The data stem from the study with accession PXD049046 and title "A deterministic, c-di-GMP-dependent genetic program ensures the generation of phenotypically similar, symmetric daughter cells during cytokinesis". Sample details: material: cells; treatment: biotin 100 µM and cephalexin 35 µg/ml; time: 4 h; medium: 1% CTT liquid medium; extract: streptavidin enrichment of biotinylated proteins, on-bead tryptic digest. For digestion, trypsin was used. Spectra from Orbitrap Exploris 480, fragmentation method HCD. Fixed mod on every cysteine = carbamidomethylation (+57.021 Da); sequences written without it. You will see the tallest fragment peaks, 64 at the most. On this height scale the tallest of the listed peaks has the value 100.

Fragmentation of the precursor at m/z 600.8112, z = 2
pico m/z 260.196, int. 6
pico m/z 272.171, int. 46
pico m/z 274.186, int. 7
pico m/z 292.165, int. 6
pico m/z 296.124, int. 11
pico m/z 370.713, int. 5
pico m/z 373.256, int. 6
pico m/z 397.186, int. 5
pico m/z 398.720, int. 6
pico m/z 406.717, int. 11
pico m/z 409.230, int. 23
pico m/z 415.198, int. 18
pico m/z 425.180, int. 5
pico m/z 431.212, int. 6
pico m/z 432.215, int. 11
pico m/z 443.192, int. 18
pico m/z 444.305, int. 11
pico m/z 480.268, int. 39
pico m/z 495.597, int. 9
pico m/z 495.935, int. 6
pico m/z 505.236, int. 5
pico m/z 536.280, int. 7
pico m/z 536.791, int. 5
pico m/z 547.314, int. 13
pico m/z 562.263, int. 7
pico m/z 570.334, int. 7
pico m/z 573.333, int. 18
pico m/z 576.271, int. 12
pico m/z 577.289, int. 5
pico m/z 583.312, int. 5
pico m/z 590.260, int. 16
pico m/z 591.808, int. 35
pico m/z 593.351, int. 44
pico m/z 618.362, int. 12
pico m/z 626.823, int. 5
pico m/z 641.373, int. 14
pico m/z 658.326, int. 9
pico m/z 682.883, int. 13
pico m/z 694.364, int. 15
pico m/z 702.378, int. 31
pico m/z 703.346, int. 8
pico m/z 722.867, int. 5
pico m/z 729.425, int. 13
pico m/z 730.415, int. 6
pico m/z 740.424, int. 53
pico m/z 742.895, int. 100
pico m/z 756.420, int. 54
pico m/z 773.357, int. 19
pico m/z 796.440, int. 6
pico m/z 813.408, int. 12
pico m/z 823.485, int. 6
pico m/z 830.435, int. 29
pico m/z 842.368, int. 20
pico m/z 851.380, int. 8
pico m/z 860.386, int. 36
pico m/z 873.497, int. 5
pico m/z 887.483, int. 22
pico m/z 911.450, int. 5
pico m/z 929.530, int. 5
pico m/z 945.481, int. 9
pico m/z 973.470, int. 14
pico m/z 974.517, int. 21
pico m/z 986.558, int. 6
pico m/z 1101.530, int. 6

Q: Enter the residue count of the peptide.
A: Number of residues: 10.

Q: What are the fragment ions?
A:
m/z 272.171: y2 +PR
m/z 409.230: y3 +H
m/z 480.268: y4 +A
m/z 593.351: y5 +L
m/z 740.424: y6 +F
m/z 370.713: y6^2
m/z 887.483: y7 +F
m/z 974.517: y8 +S
m/z 296.124: b3-18
m/z 443.192: b4-18
m/z 590.260: b5-18
m/z 703.346: b6-18
m/z 911.450: b8-18
m/z 591.808: prec-18^2

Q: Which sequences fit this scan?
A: EPSFFLAHPR [confident, 99%]

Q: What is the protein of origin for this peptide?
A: Crp/Fnr family transcriptional regulator (BHS09_31380, A0AAE6G5U2), residues 339 to 348 (shared; other genes: 1).